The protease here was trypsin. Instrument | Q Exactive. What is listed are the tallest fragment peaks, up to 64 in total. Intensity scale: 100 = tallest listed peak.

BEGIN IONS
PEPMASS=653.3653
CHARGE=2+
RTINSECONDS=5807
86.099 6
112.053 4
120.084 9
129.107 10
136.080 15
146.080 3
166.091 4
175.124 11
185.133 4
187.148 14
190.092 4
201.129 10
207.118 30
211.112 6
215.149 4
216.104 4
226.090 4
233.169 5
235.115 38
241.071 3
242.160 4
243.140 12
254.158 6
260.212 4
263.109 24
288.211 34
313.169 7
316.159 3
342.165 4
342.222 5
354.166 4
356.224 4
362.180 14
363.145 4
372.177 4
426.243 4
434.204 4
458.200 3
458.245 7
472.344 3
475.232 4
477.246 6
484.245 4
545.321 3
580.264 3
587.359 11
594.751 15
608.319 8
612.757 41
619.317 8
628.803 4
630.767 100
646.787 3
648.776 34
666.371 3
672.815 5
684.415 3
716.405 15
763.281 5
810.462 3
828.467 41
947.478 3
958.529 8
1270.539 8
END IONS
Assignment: YALELELADIR
Est. probability: 99%
Modifications: none | Formula: C59H96N14O19 | Calculated monoisotopic mass: 1304.6976 Da | Precursor mass error: +14.1 ppm | Intensity explained: 26% | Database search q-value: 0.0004
Labelled peaks: b2 (235.115), y2 (288.211), a2 (207.118), a1 (136.080), y6 (716.405), y5 (587.359), y1 (175.124), y8 (958.529), immonium L/I (86.099), b4 (477.246), int(LEL) (356.224)